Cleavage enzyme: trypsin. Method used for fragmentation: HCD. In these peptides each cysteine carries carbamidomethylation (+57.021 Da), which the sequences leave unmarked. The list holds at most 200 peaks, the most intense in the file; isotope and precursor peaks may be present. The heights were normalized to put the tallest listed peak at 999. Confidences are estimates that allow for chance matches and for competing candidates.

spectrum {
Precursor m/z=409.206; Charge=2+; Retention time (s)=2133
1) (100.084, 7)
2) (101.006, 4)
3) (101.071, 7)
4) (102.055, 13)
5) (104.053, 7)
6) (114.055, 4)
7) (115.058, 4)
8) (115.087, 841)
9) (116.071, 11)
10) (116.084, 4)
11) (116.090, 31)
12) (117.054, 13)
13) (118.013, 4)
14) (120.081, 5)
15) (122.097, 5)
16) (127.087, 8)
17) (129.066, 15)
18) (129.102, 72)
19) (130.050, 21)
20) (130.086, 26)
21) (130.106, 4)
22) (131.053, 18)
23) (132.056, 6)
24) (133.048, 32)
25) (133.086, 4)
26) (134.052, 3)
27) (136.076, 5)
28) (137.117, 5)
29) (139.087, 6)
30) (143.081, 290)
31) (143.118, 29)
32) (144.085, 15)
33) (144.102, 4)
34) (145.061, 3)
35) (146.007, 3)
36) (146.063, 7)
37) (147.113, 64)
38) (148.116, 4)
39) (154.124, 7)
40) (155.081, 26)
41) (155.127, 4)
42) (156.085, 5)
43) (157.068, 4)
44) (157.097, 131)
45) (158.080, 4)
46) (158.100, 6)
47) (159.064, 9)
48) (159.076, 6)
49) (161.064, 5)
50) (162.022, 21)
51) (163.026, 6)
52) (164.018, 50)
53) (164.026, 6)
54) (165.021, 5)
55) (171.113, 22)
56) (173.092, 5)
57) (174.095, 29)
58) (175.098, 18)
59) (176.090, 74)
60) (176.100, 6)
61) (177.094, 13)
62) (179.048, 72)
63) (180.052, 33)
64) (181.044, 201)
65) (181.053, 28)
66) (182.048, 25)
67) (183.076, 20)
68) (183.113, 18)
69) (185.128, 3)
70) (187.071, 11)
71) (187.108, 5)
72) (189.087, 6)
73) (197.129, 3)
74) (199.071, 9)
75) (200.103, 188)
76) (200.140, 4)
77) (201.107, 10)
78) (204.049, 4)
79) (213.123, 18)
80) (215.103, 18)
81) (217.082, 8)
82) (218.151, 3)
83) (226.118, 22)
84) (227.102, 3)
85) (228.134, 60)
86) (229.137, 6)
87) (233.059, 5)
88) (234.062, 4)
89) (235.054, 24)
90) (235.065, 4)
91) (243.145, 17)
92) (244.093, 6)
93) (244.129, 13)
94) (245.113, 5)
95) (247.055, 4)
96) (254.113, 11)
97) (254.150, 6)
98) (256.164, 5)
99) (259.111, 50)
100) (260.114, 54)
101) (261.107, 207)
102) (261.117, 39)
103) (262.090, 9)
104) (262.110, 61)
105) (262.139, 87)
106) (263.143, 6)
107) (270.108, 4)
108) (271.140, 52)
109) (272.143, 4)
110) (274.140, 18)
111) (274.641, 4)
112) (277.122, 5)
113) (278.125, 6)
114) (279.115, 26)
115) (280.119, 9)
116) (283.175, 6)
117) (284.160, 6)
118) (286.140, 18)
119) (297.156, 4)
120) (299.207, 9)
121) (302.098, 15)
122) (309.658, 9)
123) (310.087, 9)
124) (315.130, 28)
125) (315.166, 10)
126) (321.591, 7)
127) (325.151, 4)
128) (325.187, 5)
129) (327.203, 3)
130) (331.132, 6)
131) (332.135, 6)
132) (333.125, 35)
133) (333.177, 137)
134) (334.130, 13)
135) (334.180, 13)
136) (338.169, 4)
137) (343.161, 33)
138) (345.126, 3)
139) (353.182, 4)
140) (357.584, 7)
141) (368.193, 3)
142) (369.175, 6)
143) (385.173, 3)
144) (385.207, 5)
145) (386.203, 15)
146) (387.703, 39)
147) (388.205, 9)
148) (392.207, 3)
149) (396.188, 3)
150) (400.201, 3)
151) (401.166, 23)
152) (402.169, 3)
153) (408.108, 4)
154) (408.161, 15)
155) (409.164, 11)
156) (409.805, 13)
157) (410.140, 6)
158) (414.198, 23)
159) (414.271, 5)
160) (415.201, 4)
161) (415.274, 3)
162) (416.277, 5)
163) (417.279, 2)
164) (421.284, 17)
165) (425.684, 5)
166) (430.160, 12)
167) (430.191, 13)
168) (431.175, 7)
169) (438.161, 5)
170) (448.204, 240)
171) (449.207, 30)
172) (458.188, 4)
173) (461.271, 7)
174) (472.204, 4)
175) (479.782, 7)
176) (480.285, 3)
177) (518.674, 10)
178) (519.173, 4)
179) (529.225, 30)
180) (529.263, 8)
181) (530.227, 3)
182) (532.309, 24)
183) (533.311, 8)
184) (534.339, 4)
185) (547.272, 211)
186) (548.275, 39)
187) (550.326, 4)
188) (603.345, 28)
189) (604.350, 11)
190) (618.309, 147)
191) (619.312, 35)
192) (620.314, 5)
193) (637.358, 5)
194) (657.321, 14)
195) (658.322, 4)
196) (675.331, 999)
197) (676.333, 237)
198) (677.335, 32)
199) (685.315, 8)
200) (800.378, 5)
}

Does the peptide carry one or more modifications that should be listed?
Yes, the peptide is modified: carbamylation on the N-terminus.

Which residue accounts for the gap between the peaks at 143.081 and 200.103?
Difference 57.022, in line with glycine (G) (residue mass 57.021).

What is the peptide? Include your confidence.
{"(carb)-VGAVDADK": "near certain"}

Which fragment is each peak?
675.331 → y7
115.087 → a1
143.081 → b1
448.204 → y4
676.333 → y7 M+1
547.272 → y5
200.103 → b2
618.309 → y6
333.177 → y3
262.139 → y2
129.102 → y1-H2O
147.113 → y1
228.134 → internal GAV
271.140 → b3
548.275 → y5 M+1
619.312 → y6 M+1
343.161 → internal GAVD
677.335 → y7 M+2
116.090 → a1 M+1
449.207 → y4 M+1
143.118 → internal AV-CO
130.086 → y1-NH3
401.166 → internal VDAD
171.113 → internal AV
286.140 → internal AVD
274.140 → y5(2+)
215.103 → internal VD
243.145 → a3
144.085 → b1 M+1
302.098 → internal DAD
129.066 → internal GA
657.321 → y7-H2O
334.180 → y3 M+1
430.191 → y4-H2O
244.129 → y2-H2O
187.071 → internal DA
315.166 → y3-H2O
201.107 → b2 M+1
309.658 → y6(2+)
529.263 → y5-H2O
431.175 → y4-NH3
101.071 → internal GA-CO
159.076 → internal DA-CO
263.143 → y2 M+1
229.137 → internal GAV M+1
187.108 → internal VD-CO
620.314 → y6 M+2
245.113 → y2-NH3
130.106 → y1-H2O M+1
658.322 → y7-H2O M+1
272.143 → b3 M+1
274.641 → y5(2+) M+1
148.116 → y1 M+1
338.169 → y7(2+)
400.201 → precursor-H2O(2+)
402.169 → internal VDAD M+1

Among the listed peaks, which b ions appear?
b1, b2 and b3.